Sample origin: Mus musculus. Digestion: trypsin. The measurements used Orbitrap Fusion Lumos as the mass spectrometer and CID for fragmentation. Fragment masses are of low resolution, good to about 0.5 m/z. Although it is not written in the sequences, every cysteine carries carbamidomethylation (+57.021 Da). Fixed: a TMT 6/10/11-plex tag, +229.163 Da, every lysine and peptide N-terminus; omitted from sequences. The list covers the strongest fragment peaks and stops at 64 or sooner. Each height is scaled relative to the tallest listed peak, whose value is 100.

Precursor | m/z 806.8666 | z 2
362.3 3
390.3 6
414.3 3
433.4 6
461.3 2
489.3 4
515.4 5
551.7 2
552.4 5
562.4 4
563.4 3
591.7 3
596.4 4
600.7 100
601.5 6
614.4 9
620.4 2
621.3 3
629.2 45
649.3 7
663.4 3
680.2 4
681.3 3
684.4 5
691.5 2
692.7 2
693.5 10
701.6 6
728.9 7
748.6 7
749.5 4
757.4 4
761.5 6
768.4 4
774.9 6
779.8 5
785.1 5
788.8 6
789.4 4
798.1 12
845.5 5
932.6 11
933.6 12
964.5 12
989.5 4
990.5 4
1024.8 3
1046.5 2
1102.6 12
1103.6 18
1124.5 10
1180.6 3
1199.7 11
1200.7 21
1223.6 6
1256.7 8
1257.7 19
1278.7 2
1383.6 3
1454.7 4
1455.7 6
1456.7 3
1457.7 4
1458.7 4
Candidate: CVCPVSNTMCR
Posterior probability: 90%
Molecular formula: C60[13C]4H110N19[15N]O20S4
Monoisotopic mass: 1611.7193 Da
Precursor error: -0.4 ppm
Explained intensity: 18%
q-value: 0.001
Source protein: EGF-containing fibulin-like extracellular matrix protein 1 (Efemp1, Q8BPB5)
Protein's organism: Mus musculus
Observed mass: 1611.719 Da
Identified fragments: 362.3 (a(1)), 390.3 (b(1)), 461.3 (a(2)), 489.3 (b(2)), 621.3 (a(3)), 649.3 (b(3)), 663.4 (y(5)-H2O), 768.4 (y(6)), 798.1 (parent-H2O²⁺), 845.5 (b(5)), 932.6 (b(6)), 964.5 (y(8)), 1046.5 (b(7)), 1124.5 (y(9)), 1223.6 (y(10)), 1278.7 (b(9))